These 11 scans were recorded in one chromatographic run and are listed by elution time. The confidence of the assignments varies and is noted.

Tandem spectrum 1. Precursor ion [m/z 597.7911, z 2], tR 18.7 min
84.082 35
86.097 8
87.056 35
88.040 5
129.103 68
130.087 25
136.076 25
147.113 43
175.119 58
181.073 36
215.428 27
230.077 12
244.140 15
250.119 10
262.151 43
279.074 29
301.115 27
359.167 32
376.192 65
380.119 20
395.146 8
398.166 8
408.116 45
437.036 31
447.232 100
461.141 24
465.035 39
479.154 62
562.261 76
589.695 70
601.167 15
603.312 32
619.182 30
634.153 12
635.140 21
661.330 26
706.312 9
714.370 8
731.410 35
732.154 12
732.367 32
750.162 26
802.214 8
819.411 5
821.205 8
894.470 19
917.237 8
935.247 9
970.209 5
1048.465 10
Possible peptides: {"ADNYKNINDK": "99%"}
Source protein: PRE-binding protein (PF3D7_1011800, Q8IJS7); Protein's organism: Plasmodium falciparum; Order not fixed by the main ion series: A1-N3, N8-D9
Explained peaks: 129.103 (y1-H2O), 147.113 (y1), 731.410 (y6), 84.082 (K-NH3 immonium), 87.056 (N immonium), 603.312 (y5), 301.115 (b3), 130.087 (y1-NH3), 136.076 (Y immonium), 894.470 (y7), 1048.465 (b9), 706.312 (b6), 86.097 (L/I immonium), 714.370 (y6-NH3), 88.040 (D immonium), 819.411 (b7)

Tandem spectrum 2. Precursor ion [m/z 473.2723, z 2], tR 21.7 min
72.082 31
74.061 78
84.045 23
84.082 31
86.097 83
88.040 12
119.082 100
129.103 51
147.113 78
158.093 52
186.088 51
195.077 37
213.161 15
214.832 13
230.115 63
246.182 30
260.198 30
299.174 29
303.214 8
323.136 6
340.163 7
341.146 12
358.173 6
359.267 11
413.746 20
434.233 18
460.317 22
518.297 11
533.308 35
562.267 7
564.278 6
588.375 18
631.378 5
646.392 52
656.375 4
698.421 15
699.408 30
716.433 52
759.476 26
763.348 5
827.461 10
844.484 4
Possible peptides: {"TQQQTLVK": "99%"}
Source protein: Uncharacterized protein (PF3D7_1036900, A0A143ZYL5); Protein's organism: Plasmodium falciparum; Order not fixed by the main ion series: T1-Q2
Explained peaks: 86.097 (L/I immonium), 147.113 (y1), 74.061 (a1), 230.115 (b2), 716.433 (y6), 129.103 (y1-H2O), 72.082 (V immonium), 84.082 (K-NH3 immonium), 699.408 (y6-NH3), 246.182 (y2), 84.045 (Q-NH3 immonium), 460.317 (y4), 413.746 (y7-H2O++), 588.375 (y5), 698.421 (y6-H2O), 213.161 (LV internal), 341.146 (b3-NH3), 359.267 (y3), 827.461 (y7-NH3), 340.163 (b3-H2O), 358.173 (b3)

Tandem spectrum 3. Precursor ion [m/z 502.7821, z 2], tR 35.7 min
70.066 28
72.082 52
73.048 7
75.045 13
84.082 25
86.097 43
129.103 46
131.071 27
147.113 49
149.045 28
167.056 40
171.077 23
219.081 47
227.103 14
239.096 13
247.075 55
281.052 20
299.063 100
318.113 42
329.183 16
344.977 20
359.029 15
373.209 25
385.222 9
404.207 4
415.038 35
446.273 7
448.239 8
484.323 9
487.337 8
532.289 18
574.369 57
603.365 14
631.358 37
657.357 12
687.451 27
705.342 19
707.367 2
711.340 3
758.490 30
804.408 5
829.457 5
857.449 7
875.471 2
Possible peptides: {"DMAISALRK": "99%"}
Source protein: Nascent polypeptide-associated complex subunit alpha, putative (PF3D7_0621800, C6KT55); Protein's organism: Plasmodium falciparum; Order not fixed by the main ion series: D1-M2, A6-R8
Explained peaks: 574.369 (y5), 247.075 (b2), 147.113 (y1), 219.081 (a2), 129.103 (y1-H2O), 86.097 (L/I immonium), 318.113 (b3), 758.490 (y7), 687.451 (y6), 84.082 (K-NH3 immonium), 487.337 (y4)

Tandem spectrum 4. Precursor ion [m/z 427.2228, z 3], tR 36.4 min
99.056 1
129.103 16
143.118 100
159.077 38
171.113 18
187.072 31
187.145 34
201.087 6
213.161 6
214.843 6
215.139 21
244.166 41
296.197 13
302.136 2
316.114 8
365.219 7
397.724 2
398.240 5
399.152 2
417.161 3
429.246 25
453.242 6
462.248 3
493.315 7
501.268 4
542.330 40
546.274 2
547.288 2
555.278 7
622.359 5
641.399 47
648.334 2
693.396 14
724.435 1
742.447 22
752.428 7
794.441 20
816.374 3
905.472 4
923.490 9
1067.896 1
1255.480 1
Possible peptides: {"AVDAETAEKAFK": "99%"}
Source protein: Immunoglobulin G-binding protein G (spg, P06654); Protein's organism: Streptococcus sp.; Order not fixed by the main ion series: A1-V2, D3-A4, A10-K12
Explained peaks: 143.118 (a2), 794.441 (y7), 171.113 (b2), 129.103 (y1-H2O), 693.396 (y6), 923.490 (y8), 316.114 (DAE internal), 555.278 (y10++), 365.219 (y3), 493.315 (y4), 453.242 (y8-H2O++), 622.359 (y5), 905.472 (y8-H2O), 462.248 (y8++), 417.161 (DAET internal), 397.724 (y7++), 302.136 (AET internal), 546.274 (y10-H2O++)

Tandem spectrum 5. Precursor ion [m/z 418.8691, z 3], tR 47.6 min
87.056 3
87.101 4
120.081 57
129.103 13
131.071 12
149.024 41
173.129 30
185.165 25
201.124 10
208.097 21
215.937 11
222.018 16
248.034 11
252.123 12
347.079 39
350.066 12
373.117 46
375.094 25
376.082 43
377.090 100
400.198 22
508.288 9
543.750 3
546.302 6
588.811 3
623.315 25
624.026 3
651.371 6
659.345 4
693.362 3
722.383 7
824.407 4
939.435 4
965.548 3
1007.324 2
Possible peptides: {"APFDMFENRK": "90%"}
Source protein: Heat shock protein 90 (PF3D7_0708400, Q8IC05); Protein's organism: Plasmodium falciparum; Order not fixed by the main ion series: A1-P2, E7-K10
Explained peaks: 120.081 (F immonium), 129.103 (y1-H2O), 546.302 (y4), 939.435 (y7), 824.407 (y6), 693.362 (y5), 87.056 (N immonium), 543.750 (y8++)

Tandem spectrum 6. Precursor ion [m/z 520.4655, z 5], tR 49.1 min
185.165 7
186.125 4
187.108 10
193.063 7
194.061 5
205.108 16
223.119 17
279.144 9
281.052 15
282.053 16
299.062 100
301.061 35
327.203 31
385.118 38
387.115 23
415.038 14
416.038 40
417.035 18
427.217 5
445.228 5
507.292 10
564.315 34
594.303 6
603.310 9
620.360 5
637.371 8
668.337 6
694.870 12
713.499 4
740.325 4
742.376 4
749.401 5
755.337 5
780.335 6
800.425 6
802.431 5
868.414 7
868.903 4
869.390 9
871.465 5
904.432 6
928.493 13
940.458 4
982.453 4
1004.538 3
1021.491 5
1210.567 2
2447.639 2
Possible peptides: {"SVEMHKEVLEEARPGDNIGFNVK": "60%"}
Explained peaks: 564.315 (y5), 507.292 (y4), 187.108 (b2), 904.432 (b16++), 445.228 (y8-NH3++), 940.458 (b8)

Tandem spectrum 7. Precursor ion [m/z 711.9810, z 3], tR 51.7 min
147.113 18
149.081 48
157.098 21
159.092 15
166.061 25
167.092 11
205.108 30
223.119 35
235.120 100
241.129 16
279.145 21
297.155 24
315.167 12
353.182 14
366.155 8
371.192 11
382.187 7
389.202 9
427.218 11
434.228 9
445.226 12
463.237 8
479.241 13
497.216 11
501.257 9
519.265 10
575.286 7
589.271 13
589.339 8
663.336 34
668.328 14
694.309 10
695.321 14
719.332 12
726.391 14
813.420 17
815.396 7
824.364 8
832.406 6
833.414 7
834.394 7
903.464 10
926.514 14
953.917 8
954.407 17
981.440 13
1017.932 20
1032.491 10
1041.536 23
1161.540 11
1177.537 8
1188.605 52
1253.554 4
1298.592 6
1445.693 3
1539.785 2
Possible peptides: {"VGAGSDSDFHEEAIMEFHR": "90%"}
Source protein: Erythrocyte membrane-associated antigen (PF3D7_0703500, Q8IC35); Protein's organism: Plasmodium falciparum; Order not fixed by the main ion series: G4-D6, S7-F9, M15-R19
Explained peaks: 157.098 (b2), 1017.932 (y18++), 719.332 (y5), 1161.540 (y9), 903.464 (y7), 1032.491 (y8), 953.917 (y16++), 824.364 (y13++), 815.396 (y6-NH3), 832.406 (y6), 1298.592 (y10)

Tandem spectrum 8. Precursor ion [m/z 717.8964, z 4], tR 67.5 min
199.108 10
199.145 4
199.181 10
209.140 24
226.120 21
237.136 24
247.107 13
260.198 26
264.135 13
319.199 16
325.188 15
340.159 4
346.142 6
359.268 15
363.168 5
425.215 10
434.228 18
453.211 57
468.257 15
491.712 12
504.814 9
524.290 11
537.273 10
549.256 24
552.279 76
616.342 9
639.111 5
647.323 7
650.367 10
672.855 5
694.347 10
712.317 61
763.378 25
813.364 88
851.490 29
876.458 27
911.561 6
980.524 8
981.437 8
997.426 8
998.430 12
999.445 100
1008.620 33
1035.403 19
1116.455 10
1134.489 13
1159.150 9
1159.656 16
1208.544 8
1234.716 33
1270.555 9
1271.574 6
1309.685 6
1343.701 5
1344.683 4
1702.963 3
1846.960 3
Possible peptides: {"DSIHVPNIYKPQNKPEPYYLIVLK": "90%"}
Source protein: Merozoite surface protein 1 (MSP1, Q8I0U8); Protein's organism: Plasmodium falciparum; Order not fixed by the main ion series: D1-I3, P6-N7, Y9-K10, P11-K14, P15-E16, Y18-I21, L23-K24
Explained peaks: 552.279 (b5), 453.211 (b4), 1008.620 (y8), 1234.716 (y10), 851.490 (y14++), 876.458 (b8), 260.198 (y2), 763.378 (b7), 1159.656 (y19++ 13C), 359.268 (y3), 468.257 (KPQN internal), 325.188 (PNI internal), 537.273 (PYYL internal), 425.215 (a4), 504.814 (y8++), 1159.150 (y19++), 911.561 (y7), 639.111 (y21++++)

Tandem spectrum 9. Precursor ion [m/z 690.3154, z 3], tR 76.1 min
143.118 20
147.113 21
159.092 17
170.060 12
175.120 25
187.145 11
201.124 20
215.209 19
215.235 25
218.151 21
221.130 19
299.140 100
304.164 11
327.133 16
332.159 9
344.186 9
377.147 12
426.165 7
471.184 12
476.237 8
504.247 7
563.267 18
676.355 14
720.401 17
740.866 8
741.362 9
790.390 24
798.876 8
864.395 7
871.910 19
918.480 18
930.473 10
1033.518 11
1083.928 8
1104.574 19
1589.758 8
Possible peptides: {"YYFDFNDWKNISEEAK": "99%"}
Source protein: Calcium-dependent protein kinase 1 (CDPK1, P62344); Protein's organism: Plasmodium falciparum; Order not fixed by the main ion series: F3-D4, F5-D7, W8-N10
Explained peaks: 299.140 (a2), 218.151 (y2), 147.113 (y1), 201.124 (y2-NH3), 871.910 (y14++), 1104.574 (y9), 563.267 (y5), 159.092 (W immonium), 327.133 (b2), 676.355 (y6), 377.147 (DFN internal), 741.362 (y12++ 13C), 740.866 (y12++), 476.237 (y4), 426.165 (YFD internal)

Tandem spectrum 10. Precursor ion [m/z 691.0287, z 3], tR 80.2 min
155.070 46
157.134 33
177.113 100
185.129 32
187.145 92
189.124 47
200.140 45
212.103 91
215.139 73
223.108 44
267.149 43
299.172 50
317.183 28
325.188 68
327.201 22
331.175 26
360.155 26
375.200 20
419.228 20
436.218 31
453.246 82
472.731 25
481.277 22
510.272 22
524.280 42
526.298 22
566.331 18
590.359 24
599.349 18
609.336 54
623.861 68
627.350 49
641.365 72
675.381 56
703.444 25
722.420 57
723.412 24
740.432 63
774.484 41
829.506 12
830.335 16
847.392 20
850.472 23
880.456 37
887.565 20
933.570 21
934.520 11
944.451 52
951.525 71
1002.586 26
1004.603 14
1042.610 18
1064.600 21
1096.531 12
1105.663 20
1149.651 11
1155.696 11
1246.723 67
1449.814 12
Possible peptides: {"SGESYVTTPFDIALSISKR": "90%"}
Source protein: threonine--tRNA ligase (PF3D7_1126000, Q8IIA4); Protein's organism: Plasmodium falciparum; Order not fixed by the main ion series: S1-T8, S15-R19
Explained peaks: 623.861 (y11++), 1246.723 (y11), 774.484 (y7), 1002.586 (y9), 703.444 (y6), 590.359 (y5), 887.565 (y8), 566.331 (y10-H2O++), 1149.651 (y10)

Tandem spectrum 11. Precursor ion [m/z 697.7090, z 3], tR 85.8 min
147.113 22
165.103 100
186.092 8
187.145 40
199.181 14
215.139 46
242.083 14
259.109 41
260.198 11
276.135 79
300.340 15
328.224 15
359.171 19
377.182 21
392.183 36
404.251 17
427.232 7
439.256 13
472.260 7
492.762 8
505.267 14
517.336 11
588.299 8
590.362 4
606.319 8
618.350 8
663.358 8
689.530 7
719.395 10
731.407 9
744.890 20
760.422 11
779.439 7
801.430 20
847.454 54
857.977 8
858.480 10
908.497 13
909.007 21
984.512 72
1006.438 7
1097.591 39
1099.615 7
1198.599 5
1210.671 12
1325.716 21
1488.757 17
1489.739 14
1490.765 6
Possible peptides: {"FQTLLYDIIHSNELGSIK": "99%"}
Source protein: Eukaryotic translation initiation factor 3 subunit I (PF3D7_0716800, Q8IBT2); Protein's organism: Plasmodium falciparum; Order not fixed by the main ion series: F1-Q2, N12-E13, G15-S16
Explained peaks: 276.135 (b2), 984.512 (y9), 847.454 (y8), 215.139 (TL internal), 259.109 (b2-NH3), 187.145 (TL-CO internal), 1097.591 (y10), 392.183 (LYD internal), 147.113 (y1), 377.182 (b3), 1325.716 (y12), 744.890 (y13++), 801.430 (y14++), 359.171 (b3-H2O), 404.251 (y4), 328.224 (TLL internal), 505.267 (LLYD internal), 908.497 (y16++), 1210.671 (y11), 517.336 (y5), 760.422 (y7), 260.198 (y2), 858.480 (y15++ 13C), 663.358 (y12++), 492.762 (y9++), 857.977 (y15++), 472.260 (b4-H2O)

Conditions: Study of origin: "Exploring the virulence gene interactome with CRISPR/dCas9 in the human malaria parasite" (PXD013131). Source organism: Plasmodium falciparum 3D7. Conditions of this sample: strain: 3D7. enzyme=trypsin. Tandem mass spectra were obtained on Q Exactive HF-X by means of HCD fragmentation.